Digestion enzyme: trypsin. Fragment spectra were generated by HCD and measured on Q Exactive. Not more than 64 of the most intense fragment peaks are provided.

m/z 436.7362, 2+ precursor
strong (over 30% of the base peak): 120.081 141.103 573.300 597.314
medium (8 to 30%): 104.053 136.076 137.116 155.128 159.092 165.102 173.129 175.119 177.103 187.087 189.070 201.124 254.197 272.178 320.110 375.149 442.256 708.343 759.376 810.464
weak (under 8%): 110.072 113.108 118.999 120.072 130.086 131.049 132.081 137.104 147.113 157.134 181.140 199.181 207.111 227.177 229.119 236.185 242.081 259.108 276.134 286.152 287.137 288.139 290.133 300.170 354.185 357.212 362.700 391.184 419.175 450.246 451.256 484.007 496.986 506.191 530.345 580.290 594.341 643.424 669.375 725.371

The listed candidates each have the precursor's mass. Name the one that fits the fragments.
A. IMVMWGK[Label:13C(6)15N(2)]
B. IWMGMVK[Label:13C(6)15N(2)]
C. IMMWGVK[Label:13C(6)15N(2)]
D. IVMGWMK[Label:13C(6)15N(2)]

B

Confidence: 99%
Identified fragments: imm(M) (104.053) | y1-H2O (137.116) | y1 (155.128) | imm(W) (159.092) | y2-H2O (236.185) | y2 (254.197) | a2 (272.178) | int(GMV) (288.139) | b2 (300.170) | int(MGM) (320.110) | int(WMG) (375.149) | y4 (442.256) | int(WMGM) (506.191) | y5 (573.300) | y6 (759.376)